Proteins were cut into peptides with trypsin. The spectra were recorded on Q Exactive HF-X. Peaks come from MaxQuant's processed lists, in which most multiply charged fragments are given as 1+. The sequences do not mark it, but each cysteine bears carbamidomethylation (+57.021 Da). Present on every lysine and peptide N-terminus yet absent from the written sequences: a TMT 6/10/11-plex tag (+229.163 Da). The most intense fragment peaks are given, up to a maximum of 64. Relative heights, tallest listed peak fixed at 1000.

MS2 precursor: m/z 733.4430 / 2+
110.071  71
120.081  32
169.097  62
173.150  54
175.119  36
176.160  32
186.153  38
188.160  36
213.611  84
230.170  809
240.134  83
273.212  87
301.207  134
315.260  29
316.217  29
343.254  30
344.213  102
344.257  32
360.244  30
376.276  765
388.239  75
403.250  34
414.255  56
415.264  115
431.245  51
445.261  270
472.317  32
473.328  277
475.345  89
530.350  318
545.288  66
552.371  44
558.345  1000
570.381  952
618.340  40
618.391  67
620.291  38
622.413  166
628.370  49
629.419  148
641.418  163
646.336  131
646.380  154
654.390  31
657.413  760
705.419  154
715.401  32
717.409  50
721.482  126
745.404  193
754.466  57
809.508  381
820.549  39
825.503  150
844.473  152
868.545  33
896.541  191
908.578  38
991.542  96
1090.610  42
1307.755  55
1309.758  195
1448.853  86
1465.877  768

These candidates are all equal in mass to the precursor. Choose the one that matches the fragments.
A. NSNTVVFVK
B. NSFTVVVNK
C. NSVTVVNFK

Answer: A

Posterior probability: 0.99
Marked peaks:
376.28: y1
475.35: y2
622.41: y3
721.48: y4
820.55: y5
344.21: b1
431.25: b2
545.29: b3
646.34: b4
745.40: b5
844.47: b6
991.54: b7
1090.61: b8
316.22: a1
403.25: a2
618.34: a4
717.41: a5
1465.88: precursor
120.08: immonium F
230.17: intact tag